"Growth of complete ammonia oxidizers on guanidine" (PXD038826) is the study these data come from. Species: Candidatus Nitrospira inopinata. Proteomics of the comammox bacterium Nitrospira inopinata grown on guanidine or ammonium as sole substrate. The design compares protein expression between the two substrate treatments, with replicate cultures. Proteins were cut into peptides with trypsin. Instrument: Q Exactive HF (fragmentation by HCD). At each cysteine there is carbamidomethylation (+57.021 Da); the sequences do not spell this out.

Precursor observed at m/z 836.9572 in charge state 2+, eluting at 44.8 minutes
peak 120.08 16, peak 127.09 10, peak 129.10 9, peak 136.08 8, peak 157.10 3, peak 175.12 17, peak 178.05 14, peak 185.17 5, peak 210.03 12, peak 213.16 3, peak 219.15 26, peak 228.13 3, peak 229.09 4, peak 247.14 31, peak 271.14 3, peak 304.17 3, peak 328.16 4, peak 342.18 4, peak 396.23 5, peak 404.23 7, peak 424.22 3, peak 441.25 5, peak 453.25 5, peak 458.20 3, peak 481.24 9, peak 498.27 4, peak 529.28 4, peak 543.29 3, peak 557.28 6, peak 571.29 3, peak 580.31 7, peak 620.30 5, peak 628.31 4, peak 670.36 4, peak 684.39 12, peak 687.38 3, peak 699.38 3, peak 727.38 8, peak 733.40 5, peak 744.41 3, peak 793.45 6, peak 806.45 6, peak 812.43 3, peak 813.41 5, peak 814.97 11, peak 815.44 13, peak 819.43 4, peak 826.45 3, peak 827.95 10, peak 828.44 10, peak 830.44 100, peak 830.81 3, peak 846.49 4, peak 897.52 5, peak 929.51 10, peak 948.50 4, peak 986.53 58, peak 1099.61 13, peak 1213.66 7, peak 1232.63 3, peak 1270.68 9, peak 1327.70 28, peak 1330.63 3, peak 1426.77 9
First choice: VFVGGNLGVPLSEAASR
Confidence: almost certain
Not ruled out: none
PTMs: none
Chemical formula: C74H121N21O23
Calculated monoisotopic mass: 1671.8944 Da
Bonds covered: 11 of 16
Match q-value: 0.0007
From protein: UDP-N-acetylmuramoylalanine--D-glutamate ligase (murD, A0A0S4KQ41)
Precursor neutral mass: 1671.900 Da
Ions assigned: 175.12 -> y1, 404.23 -> y4, 620.30 -> y6, 830.44 -> y8, 929.51 -> y9, 986.53 -> y10, 1099.61 -> y11, 1213.66 -> y12, 1270.68 -> y13, 1327.70 -> y14, 1426.77 -> y15, 247.14 -> b2, 687.38 -> b7, 744.41 -> b8, 812.43 -> y8-H2O, 813.41 -> y8-NH3, 557.28 -> b6-NH3, 670.36 -> b7-NH3, 727.38 -> b8-NH3, 826.45 -> b9-NH3, 219.15 -> a2, 827.95 -> precursor-H2O++, 828.44 -> precursor-NH3++, 129.10 -> internal VG-CO, 157.10 -> internal VG, 228.13 -> internal NL, 229.09 -> internal GGN, 304.17 -> internal FVG, 328.16 -> internal VGGN, 342.18 -> internal GGNL, 120.08 -> immonium F